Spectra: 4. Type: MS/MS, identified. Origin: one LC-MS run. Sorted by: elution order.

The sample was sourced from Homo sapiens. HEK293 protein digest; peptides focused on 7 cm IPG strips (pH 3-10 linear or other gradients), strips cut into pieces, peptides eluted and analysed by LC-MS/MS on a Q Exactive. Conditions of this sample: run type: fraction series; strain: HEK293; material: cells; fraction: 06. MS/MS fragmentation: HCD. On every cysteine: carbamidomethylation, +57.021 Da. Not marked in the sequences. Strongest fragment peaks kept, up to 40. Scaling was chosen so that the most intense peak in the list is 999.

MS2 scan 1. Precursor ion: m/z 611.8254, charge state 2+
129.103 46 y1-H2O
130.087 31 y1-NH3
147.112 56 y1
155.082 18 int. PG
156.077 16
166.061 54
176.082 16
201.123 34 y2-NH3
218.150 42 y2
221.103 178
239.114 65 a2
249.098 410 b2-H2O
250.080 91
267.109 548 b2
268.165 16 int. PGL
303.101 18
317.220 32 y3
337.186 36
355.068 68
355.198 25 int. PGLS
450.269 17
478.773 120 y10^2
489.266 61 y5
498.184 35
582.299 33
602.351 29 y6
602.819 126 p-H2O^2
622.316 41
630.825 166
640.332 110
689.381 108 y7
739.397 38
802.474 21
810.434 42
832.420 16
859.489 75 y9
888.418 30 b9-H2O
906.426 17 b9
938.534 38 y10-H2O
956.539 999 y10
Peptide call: EHPGLSIGDVAK
Confidence in the match: high, 99%
Modified residues: none | Molecular formula: C53H87N15O18 | Mass error: +0.7 ppm | Backbone bonds with an ion: 8 of 11

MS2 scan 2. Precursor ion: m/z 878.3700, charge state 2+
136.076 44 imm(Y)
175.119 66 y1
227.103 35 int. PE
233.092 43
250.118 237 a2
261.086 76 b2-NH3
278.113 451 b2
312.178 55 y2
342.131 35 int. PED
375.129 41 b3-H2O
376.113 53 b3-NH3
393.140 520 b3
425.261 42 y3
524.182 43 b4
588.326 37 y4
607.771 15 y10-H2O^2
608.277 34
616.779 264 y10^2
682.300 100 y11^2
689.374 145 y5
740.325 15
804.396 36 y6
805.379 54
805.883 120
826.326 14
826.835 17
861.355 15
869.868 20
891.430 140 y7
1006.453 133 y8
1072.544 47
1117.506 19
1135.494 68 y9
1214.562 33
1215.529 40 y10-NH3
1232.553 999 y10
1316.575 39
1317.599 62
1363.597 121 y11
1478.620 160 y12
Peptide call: NYDMPEDSDTYLHR
Confidence in the match: high, 99%
Modified residues: none | Molecular formula: C74H106N20O28S | Mass error: +2.8 ppm | Backbone bonds with an ion: 12 of 13

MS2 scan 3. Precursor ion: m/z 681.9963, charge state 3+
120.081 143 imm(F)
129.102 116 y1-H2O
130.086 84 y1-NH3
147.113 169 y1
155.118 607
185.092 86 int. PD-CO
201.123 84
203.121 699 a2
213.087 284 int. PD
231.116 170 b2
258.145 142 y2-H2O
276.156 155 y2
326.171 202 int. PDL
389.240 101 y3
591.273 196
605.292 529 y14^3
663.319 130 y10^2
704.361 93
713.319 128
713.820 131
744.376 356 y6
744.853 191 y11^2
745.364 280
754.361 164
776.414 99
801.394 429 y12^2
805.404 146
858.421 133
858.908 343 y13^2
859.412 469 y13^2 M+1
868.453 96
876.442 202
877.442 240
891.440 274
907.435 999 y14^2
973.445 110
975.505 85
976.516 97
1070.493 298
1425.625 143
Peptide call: VMPDLYFYRDPEEIEK
Confidence in the match: high, 99%
Modified residues: none | Molecular formula: C94H138N20O29S | Mass error: +0.6 ppm | Backbone bonds with an ion: 9 of 15

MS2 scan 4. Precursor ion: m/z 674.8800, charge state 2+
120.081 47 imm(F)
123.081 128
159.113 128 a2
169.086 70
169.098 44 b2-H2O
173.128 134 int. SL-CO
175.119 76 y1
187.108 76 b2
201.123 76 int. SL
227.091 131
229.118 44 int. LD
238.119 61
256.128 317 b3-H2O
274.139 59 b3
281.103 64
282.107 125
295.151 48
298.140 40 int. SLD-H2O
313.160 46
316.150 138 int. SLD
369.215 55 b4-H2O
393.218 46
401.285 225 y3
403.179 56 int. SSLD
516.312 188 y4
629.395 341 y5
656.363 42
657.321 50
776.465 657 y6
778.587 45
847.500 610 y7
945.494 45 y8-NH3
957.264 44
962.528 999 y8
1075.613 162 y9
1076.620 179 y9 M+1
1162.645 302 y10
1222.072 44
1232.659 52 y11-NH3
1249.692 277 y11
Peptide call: VSSLDAFLDLIR
Confidence in the match: high, 99%
Modified residues: none | Molecular formula: C61H101N15O19 | Mass error: +4.2 ppm | Backbone bonds with an ion: 10 of 11 | Protein match: Excitatory amino acid transporter 2 (SLC1A2, P43004)